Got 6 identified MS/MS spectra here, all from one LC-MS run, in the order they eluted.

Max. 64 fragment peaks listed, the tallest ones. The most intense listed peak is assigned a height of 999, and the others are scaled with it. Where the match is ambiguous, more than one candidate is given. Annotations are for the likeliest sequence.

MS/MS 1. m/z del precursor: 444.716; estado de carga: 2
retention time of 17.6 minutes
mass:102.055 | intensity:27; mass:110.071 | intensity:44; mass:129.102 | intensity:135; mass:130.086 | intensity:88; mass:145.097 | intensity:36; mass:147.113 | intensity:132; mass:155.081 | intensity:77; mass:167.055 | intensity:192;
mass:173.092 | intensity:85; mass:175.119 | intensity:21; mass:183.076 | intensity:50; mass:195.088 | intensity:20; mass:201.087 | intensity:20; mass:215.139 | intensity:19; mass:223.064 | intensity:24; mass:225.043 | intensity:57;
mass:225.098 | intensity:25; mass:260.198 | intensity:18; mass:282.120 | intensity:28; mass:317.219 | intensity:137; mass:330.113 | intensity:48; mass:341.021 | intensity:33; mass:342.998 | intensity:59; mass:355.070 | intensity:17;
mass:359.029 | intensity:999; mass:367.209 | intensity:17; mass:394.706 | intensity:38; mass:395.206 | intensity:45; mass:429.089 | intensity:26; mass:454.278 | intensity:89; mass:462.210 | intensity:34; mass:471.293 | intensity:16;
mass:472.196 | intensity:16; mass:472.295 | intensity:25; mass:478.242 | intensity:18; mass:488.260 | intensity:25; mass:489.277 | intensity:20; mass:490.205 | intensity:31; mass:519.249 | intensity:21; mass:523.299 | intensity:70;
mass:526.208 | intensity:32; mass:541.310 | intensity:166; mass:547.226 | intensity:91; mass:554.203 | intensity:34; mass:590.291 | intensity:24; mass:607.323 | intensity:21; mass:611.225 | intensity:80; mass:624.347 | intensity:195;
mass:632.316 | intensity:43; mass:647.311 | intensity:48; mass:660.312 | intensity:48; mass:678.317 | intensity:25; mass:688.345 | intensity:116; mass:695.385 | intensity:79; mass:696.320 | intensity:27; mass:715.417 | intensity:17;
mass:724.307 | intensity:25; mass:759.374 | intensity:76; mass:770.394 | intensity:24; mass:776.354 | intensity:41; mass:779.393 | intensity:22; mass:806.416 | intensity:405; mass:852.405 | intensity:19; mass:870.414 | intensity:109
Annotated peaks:
- 147.113: y1 +K
- 260.198: y2 +L
- 317.219: y3 +G
- 454.278: y4 +H
- 541.310: y5 +S
- 688.345: y6 +M[Oxidation]
- 201.087: b2 +EA
- 129.102: y1-H2O
- 130.086: y1-NH3
- 523.299: y5-H2O
- 624.347: y6-CH4SO
- 695.385: y7-CH4SO
- 183.076: b2-H2O
- 330.113: b3-H2O
- 554.203: b5-H2O
- 611.225: b6-H2O
- 678.317: b7-CH4SO
- 724.307: b7-H2O
- 102.055: a1
- 173.092: a2
- 282.120: int SHG
- 395.206: int SHGL
- 110.071: H immonium
Leading candidate: EAM[Oxidation]SHGLK
Certainty: confident, 99%
Matched intensity: 37%; Precursor neutral mass: 887.417 Da

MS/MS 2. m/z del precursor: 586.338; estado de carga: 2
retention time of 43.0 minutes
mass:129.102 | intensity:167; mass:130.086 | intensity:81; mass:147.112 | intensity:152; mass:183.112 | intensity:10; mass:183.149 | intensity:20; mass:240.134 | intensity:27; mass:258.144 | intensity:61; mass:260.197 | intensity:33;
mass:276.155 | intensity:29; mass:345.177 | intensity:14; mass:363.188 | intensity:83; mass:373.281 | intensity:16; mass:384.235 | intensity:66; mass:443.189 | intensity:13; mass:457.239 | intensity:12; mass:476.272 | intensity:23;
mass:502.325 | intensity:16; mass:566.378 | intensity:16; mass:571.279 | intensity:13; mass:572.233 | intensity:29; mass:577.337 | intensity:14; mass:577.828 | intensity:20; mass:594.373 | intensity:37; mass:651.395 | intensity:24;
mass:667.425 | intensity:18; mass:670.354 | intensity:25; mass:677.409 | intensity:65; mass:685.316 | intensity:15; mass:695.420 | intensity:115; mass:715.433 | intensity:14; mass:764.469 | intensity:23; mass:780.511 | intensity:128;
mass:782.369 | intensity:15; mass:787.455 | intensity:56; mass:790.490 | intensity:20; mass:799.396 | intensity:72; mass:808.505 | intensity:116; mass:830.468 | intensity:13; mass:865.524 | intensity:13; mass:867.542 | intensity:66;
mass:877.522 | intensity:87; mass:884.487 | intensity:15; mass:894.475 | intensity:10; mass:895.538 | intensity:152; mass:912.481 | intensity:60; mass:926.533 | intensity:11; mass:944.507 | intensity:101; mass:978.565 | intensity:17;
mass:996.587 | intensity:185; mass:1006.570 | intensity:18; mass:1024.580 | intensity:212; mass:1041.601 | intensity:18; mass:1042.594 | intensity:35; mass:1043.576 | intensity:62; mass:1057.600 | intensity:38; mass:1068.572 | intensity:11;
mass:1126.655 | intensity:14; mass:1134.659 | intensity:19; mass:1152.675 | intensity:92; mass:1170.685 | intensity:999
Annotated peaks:
- 147.112: y1 +K
- 260.197: y2 +I
- 373.281: y3 +I
- 502.325: y4 +E
- 715.433: y6 +NV
- 830.468: y7 +D
- 944.507: y8 +N
- 1043.576: y9 +V
- 457.239: b4
- 571.279: b5 +N
- 670.354: b6 +V
- 799.396: b7 +E
- 912.481: b8 +I
- 129.102: y1-H2O
- 130.086: y1-NH3
- 782.369: b7-NH3
- 894.475: b8-H2O
- 884.487: a8
- 577.337: precursor-H2O++
- 577.828: precursor-NH3++
Leading candidate: KVNDNVEIIK
Certainty: confident, 99%
Matched intensity: 23%; Precursor neutral mass: 1170.661 Da
Likely interfering peptide: LNRPLTLSEK, 2+, precursor 585.85. Ions: y2 276.155, y3 363.188, b3 384.235, y4 476.272, b5 594.373, b6 695.420, y7 787.455, b7 808.505, b8 895.538, b9 1024.580, y9 1057.600

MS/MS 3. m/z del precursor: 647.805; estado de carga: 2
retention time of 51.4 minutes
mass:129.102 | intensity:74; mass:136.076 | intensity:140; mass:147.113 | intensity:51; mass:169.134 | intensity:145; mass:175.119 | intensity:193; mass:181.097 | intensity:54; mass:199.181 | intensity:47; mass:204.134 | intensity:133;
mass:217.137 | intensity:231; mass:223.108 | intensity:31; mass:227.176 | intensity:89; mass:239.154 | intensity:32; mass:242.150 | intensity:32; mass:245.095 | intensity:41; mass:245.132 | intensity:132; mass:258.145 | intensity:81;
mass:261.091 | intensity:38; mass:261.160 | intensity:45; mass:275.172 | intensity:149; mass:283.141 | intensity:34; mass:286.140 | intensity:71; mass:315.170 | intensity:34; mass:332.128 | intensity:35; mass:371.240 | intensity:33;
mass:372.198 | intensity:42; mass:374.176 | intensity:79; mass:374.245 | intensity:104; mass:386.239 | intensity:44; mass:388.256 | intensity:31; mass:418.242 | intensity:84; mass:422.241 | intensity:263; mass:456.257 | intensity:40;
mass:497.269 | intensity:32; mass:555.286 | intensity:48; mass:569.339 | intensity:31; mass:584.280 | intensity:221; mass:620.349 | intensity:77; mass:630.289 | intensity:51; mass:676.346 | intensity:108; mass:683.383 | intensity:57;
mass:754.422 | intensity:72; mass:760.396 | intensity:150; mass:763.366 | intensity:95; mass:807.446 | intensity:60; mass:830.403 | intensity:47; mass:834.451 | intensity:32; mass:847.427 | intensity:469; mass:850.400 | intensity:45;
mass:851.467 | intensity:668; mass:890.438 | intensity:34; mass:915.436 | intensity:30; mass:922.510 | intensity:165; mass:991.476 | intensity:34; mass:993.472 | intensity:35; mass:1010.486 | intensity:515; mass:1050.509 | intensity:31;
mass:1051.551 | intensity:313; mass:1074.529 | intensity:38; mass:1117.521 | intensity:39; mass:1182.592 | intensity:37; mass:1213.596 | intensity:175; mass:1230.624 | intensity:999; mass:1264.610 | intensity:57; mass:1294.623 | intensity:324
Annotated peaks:
- 147.113: y1 +K
- 204.134: y2 +G
- 763.366: y7
- 850.400: y8 +S
- 1050.509: y10 +SL
- 245.095: b2 +M[Oxidation]P
- 332.128: b3 +S
- 129.102: y1-H2O
- 315.170: y3-H2O
- 181.097: b2-CH4SO
Leading candidate: M[Oxidation]PSLSPTMTEGK
Certainty: probable, 90%
Matched intensity: 8%; Precursor neutral mass: 1293.595 Da

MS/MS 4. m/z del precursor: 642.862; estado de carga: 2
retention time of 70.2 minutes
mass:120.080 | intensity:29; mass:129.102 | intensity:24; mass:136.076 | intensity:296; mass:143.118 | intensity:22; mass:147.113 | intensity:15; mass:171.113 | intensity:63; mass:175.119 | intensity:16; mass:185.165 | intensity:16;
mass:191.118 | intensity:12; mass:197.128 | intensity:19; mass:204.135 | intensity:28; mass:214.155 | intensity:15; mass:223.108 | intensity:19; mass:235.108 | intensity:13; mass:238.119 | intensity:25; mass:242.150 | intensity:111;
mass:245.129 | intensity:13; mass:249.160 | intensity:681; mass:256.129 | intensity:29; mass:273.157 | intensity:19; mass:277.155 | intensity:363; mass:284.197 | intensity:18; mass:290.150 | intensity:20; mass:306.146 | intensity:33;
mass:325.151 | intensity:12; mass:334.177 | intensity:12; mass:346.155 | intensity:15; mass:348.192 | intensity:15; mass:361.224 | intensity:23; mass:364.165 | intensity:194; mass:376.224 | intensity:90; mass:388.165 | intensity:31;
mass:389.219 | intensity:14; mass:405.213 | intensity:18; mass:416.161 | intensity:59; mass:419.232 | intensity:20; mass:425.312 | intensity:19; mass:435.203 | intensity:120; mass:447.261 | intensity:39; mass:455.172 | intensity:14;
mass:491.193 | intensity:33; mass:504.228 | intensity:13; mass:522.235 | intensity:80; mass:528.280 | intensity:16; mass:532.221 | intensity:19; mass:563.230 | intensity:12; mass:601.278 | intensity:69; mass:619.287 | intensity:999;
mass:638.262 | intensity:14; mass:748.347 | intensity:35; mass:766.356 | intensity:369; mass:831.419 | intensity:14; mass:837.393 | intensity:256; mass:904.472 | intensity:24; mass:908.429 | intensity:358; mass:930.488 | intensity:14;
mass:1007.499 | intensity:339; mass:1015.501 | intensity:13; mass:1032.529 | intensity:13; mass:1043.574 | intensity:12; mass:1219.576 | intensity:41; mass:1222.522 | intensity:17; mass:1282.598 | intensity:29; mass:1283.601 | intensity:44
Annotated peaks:
- 147.113: y1 +K
- 831.419: y7
- 930.488: y8 +V
- 1043.574: y9 +I
- 242.150: b2 +QI
- 129.102: y1-H2O
- 214.155: a2
Leading candidate: QIIVEIVNDNK
Certainty: probable, 90%
Matched intensity: 4%; Precursor neutral mass: 1283.709 Da
Likely interfering peptide: YIVAAFPSAC[Carbamidomethyl]GK, 2+, precursor 642.33. Ions: y2 204.135, b2 277.155, y3 364.165, b3 376.224, y4 435.203, b4 447.261, y5 522.235, y6 619.287, y7 766.356, y8 837.393, y9 908.429, y10 1007.499

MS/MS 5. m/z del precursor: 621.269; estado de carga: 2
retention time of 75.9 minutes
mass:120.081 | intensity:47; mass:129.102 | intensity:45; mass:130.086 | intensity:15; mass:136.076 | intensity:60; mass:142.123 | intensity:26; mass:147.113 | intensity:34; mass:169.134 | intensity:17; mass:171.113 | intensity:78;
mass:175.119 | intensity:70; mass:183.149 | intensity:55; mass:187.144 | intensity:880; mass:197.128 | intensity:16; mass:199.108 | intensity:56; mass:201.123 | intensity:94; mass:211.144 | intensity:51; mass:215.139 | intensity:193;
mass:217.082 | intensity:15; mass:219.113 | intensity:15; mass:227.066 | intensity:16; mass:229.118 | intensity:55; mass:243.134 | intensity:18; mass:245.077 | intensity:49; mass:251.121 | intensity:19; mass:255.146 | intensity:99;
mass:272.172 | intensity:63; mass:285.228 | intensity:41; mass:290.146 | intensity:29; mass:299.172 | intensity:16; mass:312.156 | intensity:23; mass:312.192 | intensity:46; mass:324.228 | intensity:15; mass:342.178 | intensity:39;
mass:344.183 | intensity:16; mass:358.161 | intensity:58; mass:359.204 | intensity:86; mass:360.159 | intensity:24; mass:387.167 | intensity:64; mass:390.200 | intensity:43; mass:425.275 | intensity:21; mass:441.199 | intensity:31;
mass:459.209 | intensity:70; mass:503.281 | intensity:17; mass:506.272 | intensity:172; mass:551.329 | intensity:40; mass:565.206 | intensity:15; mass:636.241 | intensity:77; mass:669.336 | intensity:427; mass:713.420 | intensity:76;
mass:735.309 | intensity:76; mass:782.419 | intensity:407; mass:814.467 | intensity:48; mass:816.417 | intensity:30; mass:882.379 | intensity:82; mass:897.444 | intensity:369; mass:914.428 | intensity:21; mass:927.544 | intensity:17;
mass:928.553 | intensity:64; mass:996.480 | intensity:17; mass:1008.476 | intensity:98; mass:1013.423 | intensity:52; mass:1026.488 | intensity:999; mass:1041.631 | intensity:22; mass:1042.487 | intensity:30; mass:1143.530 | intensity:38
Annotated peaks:
- 175.119: y1 +R
- 290.146: y2 +D
- 565.206: y4 +C[Carbamidomethyl]D
- 636.241: y5 +A
- 735.309: y6 +V
- 882.379: y7 +F
- 1013.423: y8 +M
- 229.118: b2 +DI
- 360.159: b3 +M
- 201.123: a2
- 120.081: F immonium
Leading candidate: DIMFVAC[Carbamidomethyl]DDR
Certainty: probable, 90%
Matched intensity: 10%; Precursor neutral mass: 1240.523 Da
Likely interfering peptide: TIEDIYFSPR, 2+, precursor 620.81. Ions: b2 215.139, y2 272.172, b3 344.183, y3 359.204, b4 459.209, y4 506.272, y5 669.336, y6 782.419, y7 897.444, y8 1026.488

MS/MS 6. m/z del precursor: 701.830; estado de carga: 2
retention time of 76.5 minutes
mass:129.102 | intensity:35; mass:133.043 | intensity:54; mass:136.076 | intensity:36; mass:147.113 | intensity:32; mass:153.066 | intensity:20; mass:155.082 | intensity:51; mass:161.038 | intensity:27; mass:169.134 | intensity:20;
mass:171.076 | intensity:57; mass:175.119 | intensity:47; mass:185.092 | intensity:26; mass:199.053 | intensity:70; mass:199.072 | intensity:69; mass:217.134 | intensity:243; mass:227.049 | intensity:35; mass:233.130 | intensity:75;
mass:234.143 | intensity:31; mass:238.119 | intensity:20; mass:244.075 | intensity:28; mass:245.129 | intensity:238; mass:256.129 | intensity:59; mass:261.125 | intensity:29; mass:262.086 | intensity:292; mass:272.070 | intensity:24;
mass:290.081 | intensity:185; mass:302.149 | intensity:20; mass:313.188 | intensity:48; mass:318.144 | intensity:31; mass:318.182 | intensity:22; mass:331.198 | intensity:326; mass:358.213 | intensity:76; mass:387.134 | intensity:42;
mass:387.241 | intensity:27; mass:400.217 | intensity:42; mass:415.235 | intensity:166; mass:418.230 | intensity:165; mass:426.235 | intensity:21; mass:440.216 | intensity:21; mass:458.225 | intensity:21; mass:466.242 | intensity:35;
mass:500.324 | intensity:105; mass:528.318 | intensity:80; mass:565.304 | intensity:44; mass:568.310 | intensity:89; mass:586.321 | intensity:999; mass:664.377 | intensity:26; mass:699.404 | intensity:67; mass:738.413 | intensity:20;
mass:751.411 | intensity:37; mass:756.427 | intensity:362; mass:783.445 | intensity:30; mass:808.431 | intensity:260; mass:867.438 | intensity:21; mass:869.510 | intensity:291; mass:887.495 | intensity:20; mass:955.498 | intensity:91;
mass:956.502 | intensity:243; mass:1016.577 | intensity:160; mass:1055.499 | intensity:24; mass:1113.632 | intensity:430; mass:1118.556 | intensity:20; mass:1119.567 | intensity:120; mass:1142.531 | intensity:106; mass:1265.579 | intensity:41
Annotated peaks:
- 175.119: y1 +R
- 867.438: y7
- 1055.499: y9 +GM
- 1142.531: y10 +S
- 261.125: b2 +M[Oxidation]I
- 233.130: a2
- 136.076: Y immonium
Leading candidate: M[Oxidation]ISGMYMGEIVR
Certainty: probable, 85%
Matched intensity: 5%; Precursor neutral mass: 1401.645 Da
Likely interfering peptide: C[Carbamidomethyl]EPFLGIPASPSK, 2+, precursor 701.86. Ions: y1 147.113, y2 234.143, b2 290.081, y3 331.198, b3 387.134, y4 418.230, y6 586.321, y7 699.404, y8 756.427, y9 869.510, y10 1016.577, y11 1113.632

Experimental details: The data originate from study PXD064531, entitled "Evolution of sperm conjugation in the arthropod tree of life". Experimental condition: organism: Cuerna striata; material: spermatostyles (pooled from several males); extract: SDS-PAGE gel slice, in-gel tryptic digest; fraction: gel slice 2. Proteolysis was carried out with trypsin. Acquisition instrument: Orbitrap Fusion Lumos.